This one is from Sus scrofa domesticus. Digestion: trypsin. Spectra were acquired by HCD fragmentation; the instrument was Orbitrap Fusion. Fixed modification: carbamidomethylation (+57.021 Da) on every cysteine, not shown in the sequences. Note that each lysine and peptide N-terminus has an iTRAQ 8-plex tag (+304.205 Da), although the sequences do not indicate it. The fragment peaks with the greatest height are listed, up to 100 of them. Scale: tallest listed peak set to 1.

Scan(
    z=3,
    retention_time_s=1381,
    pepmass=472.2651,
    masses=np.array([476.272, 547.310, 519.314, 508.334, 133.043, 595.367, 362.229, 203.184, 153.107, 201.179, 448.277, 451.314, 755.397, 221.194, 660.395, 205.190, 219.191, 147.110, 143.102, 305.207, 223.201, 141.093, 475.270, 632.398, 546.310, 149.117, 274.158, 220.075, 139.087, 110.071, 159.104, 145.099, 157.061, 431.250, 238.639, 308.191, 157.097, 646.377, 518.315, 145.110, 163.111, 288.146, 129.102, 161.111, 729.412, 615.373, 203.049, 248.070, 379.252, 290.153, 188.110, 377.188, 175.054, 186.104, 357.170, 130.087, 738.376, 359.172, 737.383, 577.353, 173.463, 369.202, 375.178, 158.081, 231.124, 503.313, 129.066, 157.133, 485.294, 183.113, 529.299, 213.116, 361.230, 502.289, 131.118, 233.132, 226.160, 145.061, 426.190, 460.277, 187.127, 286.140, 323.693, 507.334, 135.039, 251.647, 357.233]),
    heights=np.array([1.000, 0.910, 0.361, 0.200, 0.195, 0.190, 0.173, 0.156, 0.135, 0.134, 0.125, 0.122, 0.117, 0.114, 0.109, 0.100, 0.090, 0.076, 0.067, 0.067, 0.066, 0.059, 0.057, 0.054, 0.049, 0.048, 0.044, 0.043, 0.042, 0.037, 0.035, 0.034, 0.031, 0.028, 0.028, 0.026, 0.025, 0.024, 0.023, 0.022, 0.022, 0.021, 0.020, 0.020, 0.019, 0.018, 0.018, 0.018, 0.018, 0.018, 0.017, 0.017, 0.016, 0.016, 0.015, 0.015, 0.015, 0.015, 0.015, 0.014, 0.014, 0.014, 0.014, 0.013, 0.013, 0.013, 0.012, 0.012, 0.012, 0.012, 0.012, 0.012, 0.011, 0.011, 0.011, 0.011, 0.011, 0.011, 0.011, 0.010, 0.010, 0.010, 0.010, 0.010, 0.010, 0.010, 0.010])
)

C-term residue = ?
K, lysine.

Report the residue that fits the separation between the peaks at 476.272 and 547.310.
The gap comes to 71.038. The residue that fits is alanine (A), residue mass 71.037.

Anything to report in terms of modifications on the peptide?
No, there is none to report.

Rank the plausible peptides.
GNAICSGK (0.99)

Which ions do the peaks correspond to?
imm C(cam) (133.043) | internal SG (145.061) | y1^2 (226.160) | cleaved tag (305.207) | b1 (362.229) | y4-H2O^2 (369.202) | a2 (448.277) | y1 (451.314) | b2 (476.272) | y2 (508.334) | a3 (519.314) | b3-H2O (529.299) | b3 (547.310) | y3-H2O (577.353) | y3 (595.367) | a4 (632.398) | b4 (660.395) | y4-H2O (737.383) | y4-NH3 (738.376) | y4 (755.397)

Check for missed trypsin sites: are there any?
No.

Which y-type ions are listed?
y1, y2, y3 and y4.